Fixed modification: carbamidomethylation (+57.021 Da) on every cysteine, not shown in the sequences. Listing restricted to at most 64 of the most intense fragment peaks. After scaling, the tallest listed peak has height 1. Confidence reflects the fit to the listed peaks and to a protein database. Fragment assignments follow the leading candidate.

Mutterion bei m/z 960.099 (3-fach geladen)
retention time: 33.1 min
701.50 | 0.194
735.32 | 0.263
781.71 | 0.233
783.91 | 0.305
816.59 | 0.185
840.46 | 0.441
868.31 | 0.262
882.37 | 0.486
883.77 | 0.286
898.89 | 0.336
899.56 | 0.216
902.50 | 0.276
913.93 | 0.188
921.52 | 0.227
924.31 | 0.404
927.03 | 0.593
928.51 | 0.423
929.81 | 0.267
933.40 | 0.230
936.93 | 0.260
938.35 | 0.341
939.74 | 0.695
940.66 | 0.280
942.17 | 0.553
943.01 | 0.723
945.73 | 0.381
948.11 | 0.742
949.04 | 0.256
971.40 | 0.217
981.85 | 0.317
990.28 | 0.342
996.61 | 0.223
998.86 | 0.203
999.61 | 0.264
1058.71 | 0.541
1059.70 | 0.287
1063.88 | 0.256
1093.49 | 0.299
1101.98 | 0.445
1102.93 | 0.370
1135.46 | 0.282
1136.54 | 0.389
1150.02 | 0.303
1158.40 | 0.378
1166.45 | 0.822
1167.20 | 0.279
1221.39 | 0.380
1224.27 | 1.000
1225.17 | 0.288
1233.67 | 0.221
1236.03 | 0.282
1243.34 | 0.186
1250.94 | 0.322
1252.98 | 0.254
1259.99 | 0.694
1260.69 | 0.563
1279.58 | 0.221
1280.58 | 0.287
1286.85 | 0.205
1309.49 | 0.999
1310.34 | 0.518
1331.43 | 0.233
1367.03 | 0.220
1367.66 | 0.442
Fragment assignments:
ion	m/z
y6	735.32
y7	882.37
y10	1233.67
y13^2	781.71
y17^2	990.28
y18^2	1058.71
y19^2	1101.98
y20^2	1166.45
y21^2	1224.27
y21^3	816.59
y22^2	1259.99
y23^2	1309.49
b9	971.40
b18^2	998.86
b21^2	1158.40
b23^2	1286.85
b24^2	1367.03
b17-18^2	933.40
Likeliest peptide: TCVADESHAGCEKSLHTLFGDE[Methyl]LCK (70%); alternatively TCVADESHAGCEKSLHTLFGD[Methyl]ELCK (10%); alternatively something unlisted (20%)

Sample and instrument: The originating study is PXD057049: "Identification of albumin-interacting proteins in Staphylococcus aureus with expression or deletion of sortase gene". The sample under study is from Staphylococcus aureus. Sample conditions: genotype: wild type; treatment: albumin bait; extract: albumin pull-down. The protein sample was treated with trypsin for digestion. Acquisition details: instrument LTQ Orbitrap Elite, fragmentation CID. Expect fragment mass errors of up to 0.5 m/z.